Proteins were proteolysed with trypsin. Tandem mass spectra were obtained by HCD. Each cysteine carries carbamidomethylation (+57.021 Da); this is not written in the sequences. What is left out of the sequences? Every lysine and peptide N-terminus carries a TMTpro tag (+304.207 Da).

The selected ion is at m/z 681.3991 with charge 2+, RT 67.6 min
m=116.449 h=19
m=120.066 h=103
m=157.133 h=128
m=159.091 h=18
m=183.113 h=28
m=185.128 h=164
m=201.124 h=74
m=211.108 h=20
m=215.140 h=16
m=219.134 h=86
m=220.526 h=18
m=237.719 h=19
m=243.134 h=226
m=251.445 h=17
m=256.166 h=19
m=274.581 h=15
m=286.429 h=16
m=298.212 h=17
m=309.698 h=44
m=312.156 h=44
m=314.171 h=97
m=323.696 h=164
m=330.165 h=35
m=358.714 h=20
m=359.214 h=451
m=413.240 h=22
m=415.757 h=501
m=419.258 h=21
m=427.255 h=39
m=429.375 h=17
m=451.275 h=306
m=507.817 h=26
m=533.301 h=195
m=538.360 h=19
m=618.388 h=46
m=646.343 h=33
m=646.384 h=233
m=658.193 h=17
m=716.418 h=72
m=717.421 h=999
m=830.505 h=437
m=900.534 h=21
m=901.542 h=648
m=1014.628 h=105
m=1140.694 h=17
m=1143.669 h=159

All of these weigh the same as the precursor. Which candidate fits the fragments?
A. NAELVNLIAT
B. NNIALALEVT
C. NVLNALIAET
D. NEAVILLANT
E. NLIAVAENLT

B (NNIALALEVT). Counting the matched b and y ions gives 2 for A, 11 for B, 2 for C, 2 for D and 3 for E.

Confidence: 0.99
Annotation: y1 = 120.066, int(IA-CO) = 157.133, int(IA) = 185.128, y2-H2O = 201.124, int(LE-CO) = 215.140, y2 = 219.134, int(LE) = 243.134, int(ALA) = 256.166, int(IAL) = 298.212, int(ALE) = 314.171, y3-H2O = 330.165, int(ALEV) = 413.240, b1 = 419.258, int(LALE) = 427.255, b2 = 533.301, a3 = 618.388, b3 = 646.384, y7 = 716.418, b4 = 717.421, b5 = 830.505, b6 = 901.542, b7 = 1014.628, b8 = 1143.669